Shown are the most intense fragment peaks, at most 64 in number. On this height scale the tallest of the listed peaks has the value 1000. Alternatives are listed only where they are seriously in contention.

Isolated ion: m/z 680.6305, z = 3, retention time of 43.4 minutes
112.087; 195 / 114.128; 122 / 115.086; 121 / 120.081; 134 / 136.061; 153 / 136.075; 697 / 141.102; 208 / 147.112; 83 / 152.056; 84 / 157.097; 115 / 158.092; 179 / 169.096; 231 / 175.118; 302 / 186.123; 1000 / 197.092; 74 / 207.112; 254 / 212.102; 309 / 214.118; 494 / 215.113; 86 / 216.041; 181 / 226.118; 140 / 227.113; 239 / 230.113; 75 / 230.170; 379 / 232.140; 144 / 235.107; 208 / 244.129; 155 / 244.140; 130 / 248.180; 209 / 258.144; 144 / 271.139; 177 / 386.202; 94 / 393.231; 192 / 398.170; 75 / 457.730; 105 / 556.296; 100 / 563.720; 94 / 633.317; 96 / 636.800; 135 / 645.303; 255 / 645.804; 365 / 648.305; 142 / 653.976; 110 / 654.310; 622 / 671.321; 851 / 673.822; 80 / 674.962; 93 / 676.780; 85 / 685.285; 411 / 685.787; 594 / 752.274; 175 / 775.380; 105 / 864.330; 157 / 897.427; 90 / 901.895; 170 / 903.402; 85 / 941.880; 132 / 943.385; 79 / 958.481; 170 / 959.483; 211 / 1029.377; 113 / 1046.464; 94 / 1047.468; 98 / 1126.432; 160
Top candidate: (+229.16)-YYDSRPGGYGY(+79.97)GYGR, 70%; else (+229.16)-YYDSRPGGYGYGY(+79.97)GR, 25%
Positional isomers that this scan does not fully resolve.
Precursor neutral mass: 2038.870 Da
Explained peaks for the leading candidate:
112.087	imm R-NH3
136.075	imm Y
158.092	y1-NH3
175.118	y1
212.102	PGG internal
215.113	y2-NH3
216.041	imm Y(ph)
230.170	whole tag
232.140	y2
393.231	b1
457.730	b5++
556.296	b2
563.720	y10++
671.321	b3
674.962	precursor-NH3+++
685.285	y12++
685.787	y12++ isotope
752.274	y6
897.427	b5-NH3
1029.377	y9
1126.432	y10

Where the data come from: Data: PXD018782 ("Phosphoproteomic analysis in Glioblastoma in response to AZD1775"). The sample originates from Homo sapiens. Recorded for this sample: strain: patient-derived xenograft line GBM12; material: glioblastoma xenograft tumour tissue; health: glioblastoma; method: TMT5plex labelling. Proteolysis: trypsin. Peptides were fragmented with HCD.